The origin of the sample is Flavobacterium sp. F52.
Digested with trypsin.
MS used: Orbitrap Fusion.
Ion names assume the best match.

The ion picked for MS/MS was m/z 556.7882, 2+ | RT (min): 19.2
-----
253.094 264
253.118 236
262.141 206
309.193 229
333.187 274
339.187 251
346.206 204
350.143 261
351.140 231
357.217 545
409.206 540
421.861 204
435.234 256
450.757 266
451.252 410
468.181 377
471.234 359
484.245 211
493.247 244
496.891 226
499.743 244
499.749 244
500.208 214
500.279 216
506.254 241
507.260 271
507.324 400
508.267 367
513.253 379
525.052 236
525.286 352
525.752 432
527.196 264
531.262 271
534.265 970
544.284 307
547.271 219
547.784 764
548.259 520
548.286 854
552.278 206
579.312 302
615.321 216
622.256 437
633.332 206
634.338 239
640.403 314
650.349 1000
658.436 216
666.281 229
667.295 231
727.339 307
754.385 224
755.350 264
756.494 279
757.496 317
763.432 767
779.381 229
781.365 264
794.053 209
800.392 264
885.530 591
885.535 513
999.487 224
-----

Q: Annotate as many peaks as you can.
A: 262.141 = y2 | 409.206 = y3 | 579.312 = y5 | 650.349 = y6 | 763.432 = y7 | 450.757 = y8^2 | 508.267 = y9^2 | 350.143 = b3 | 534.265 = b5 | 633.332 = b6 | 499.749 = y9-17^2 | 615.321 = b6-18 | 547.784 = precursor-18^2 | 548.286 = precursor-18^2+i

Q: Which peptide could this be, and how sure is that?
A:
1. PDHLAVAFDK 99%

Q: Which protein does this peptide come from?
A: DNA polymerase I (polA, A0AA94F1N5, Flavobacterium columnare), residues 55 to 64 (other genes whose proteins hold it: 1).

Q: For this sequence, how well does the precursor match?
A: A theoretical m/z of 556.7904 puts the error at -3.9 ppm.